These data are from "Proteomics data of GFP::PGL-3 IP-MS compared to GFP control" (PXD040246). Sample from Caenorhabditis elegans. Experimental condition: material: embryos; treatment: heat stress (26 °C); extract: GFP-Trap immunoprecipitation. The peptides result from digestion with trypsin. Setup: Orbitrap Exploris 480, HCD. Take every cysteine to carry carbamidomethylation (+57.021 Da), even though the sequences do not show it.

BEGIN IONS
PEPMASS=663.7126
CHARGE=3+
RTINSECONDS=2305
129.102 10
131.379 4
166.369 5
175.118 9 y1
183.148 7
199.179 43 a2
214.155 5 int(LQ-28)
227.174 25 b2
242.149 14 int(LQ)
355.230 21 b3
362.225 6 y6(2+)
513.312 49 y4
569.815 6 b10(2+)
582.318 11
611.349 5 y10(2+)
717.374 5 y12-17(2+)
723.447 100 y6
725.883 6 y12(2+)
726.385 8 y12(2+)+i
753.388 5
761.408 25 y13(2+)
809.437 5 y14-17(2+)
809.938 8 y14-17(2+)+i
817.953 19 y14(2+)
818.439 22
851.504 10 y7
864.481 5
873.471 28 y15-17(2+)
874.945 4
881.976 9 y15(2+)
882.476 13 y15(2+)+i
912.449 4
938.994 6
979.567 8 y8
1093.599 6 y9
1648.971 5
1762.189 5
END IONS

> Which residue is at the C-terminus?
That is arginine (R).

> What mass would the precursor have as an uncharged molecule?
Evaluating 3 × (m/z − 1.00728) gives 1988.116 Da.

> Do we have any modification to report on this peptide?
No, none.

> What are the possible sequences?
1. ILQLANDKNQQPLPQIR [0.99]

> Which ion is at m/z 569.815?
The m/z 569.815 peak is b10(2+), meaning the first 10 residues (ILQLANDKNQ), charge 2+.

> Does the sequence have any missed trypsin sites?
1 missed: after K8.

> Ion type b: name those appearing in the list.
b2, b3 and b10.